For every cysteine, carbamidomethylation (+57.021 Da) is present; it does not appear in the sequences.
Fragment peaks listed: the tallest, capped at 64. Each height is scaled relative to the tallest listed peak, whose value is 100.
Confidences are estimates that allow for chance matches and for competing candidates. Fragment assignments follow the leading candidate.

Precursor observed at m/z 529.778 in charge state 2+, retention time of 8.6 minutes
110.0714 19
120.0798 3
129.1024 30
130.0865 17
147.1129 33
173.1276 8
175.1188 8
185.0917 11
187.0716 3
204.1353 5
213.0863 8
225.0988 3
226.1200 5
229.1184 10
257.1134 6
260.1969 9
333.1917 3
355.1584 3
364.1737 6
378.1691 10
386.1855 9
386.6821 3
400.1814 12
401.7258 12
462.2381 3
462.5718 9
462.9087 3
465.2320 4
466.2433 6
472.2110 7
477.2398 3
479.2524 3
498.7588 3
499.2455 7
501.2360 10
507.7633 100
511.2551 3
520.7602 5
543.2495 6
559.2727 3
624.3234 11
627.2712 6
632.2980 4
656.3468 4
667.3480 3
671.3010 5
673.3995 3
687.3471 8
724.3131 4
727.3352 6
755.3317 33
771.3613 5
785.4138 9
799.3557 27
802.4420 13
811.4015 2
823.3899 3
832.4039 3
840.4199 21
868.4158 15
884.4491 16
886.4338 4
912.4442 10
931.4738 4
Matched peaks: 147.1129 = y1+ | 129.1024 = y1-H2O+ | 799.3557 = b6+ | 130.0865 = y1-NH3+ | 884.4491 = a7+ | 400.1814 = b6++ | 912.4442 = b7+ | 260.1969 = y2+ | 687.3471 = y5-NH3+ | 771.3613 = a6+ | 520.7602 = precursor-H2O++ | 226.1200 = b2+ | 671.3010 = b5+ | 511.2551 = b4+ | 355.1584 = b3+
ID: QPERCQIK
Match confidence: confident
Calculated monoisotopic mass: 1057.5339 Da
Bond coverage: 6 of 7
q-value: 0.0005
From protein: PHD finger protein 3 (PHF3, A0AAA9T2E9)
Taxon: Bos taurus
Neutral mass: 1057.541 Da

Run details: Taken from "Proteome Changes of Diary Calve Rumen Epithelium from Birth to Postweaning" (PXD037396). Sample source (organism): Bos taurus. Conditions of this sample: strain: Holstein; material: rumen epithelium. Cleavage enzyme: trypsin. Fragment spectra were generated by HCD and measured on Q Exactive HF.